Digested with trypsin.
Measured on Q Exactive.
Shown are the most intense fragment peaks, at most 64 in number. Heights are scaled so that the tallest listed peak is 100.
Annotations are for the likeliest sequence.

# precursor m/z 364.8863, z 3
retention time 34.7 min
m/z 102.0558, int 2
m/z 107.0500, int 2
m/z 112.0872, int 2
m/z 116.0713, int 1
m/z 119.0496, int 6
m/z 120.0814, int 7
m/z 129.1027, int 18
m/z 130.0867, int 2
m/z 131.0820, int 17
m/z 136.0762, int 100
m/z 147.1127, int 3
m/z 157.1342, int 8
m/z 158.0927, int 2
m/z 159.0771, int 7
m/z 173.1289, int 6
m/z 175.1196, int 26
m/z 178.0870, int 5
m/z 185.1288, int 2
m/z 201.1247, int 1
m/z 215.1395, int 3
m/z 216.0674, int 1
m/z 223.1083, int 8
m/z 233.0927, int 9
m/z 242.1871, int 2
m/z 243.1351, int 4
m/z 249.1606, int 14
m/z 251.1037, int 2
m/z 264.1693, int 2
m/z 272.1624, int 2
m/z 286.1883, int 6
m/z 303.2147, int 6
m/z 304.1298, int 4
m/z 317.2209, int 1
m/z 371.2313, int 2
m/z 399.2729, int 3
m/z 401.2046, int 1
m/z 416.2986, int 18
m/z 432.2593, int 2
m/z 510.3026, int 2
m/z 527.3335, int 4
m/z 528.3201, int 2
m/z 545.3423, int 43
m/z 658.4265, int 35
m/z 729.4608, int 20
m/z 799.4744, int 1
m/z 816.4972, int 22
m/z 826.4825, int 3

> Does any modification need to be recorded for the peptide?
No.

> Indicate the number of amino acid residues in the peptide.
Peptide length = 9 residues.

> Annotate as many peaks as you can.
ion	m/z
y1+	175.1196
y2+	303.2147
y3+	416.2986
y4+	545.3423
y5+	658.4265
y6+	729.4608
y7+	816.4972
y1-NH3+	158.0927
y2-NH3+	286.1883
y3-NH3+	399.2729
y4-H2O+	527.3335
y4-NH3+	528.3201
y4-H2O++	264.1693
y7-NH3+	799.4744
a2+	249.1606
internal SA-CO	131.0820
internal AI-CO	157.1342
internal SA	159.0771
internal AI	185.1288
internal IE-CO	215.1395
internal YS-CO	223.1083
internal YS-H2O	233.0927
internal LK	242.1871
internal IE	243.1351
internal YS	251.1037
internal SAI	272.1624
internal ELK	371.2313
internal SAIE	401.2046
imm E	102.0558
imm R-NH3	112.0872
imm Y	136.0762

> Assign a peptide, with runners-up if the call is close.
LYSAIELKR - 99%